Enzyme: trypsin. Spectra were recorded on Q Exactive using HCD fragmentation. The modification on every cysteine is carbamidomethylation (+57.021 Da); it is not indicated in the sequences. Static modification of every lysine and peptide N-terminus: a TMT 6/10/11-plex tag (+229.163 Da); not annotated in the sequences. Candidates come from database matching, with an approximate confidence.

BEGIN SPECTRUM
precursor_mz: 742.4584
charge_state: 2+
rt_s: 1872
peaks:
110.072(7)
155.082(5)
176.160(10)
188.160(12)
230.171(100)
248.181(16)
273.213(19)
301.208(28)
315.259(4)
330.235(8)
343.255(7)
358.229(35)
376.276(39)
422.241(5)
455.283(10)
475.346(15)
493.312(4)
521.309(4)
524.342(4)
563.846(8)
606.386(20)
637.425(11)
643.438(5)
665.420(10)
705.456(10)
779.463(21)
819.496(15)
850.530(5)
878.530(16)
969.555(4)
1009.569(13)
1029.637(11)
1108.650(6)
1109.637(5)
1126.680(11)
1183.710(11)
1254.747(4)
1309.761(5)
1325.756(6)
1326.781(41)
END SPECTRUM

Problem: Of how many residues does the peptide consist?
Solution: 10 residues.

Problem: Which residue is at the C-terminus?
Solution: The residue is lysine (K).

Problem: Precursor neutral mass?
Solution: Neutral mass = 2 × (m/z − 1.00728) = 1482.902 Da.

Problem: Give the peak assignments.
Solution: y1 at 376.276, y2 at 475.346, y3 at 606.386, y4 at 705.456, y5 at 819.496, y7 at 1029.637, y8 at 1126.680, y8(2+) at 563.846, y9 at 1183.710, b1 at 301.208, b2 at 358.229, b3 at 455.283, b5 at 665.420, b6 at 779.463, b7 at 878.530, b8 at 1009.569, b9 at 1108.650, a1 at 273.213, a2 at 330.235, a5 at 637.425, int GP at 155.082, int PPIN at 422.241, int PPINV at 521.309, whole tag at 230.171

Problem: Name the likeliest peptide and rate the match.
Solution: {"AGPPINVMVK": "99%"}